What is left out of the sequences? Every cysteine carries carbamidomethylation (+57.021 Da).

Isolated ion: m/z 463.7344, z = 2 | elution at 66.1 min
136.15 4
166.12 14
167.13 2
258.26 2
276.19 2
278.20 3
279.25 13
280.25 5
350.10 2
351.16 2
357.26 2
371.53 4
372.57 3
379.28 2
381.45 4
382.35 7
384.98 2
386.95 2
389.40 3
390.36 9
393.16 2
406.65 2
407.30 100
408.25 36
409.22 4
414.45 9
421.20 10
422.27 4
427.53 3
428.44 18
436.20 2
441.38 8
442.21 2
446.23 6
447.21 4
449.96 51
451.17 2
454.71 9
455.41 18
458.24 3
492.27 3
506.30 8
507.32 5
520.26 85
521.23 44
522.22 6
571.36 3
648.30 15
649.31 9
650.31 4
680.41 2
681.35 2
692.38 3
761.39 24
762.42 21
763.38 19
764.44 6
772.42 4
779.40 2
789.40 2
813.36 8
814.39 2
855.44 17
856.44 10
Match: AYDAVQLF - secure, 99%
Mods: none
Theoretical neutral mass: 925.4545 Da
Cleavages seen: 6 of 7
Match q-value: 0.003
Taxon: Mus musculus
Precursor neutral mass: 925.454 Da
Cleavage: one end was not made by the enzyme
Residues the ladder does not order: D3-A4
Identified fragments:
ion	m/z
y3	407.30
b5	520.26
y3 iso1	408.25
b7	761.39
y7	855.44
b6	648.30
y1	166.12
y2	279.25
b4	421.20
y7 iso1	856.44
parent-H2O++	454.71
y4	506.30
imm(Y)	136.15
a5	492.27
y6	692.38
a4	393.16

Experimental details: The sample analysed here came from Mus musculus. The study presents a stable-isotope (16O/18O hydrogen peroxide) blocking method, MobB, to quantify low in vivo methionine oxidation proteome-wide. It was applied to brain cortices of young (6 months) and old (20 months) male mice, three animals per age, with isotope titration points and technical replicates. Recorded for this sample: strain: C57BL/6; material: brain cortex. Digestion protease: trypsin. Acquired on Orbitrap Fusion Lumos with CID. Fragment tolerance: 0.5 m/z.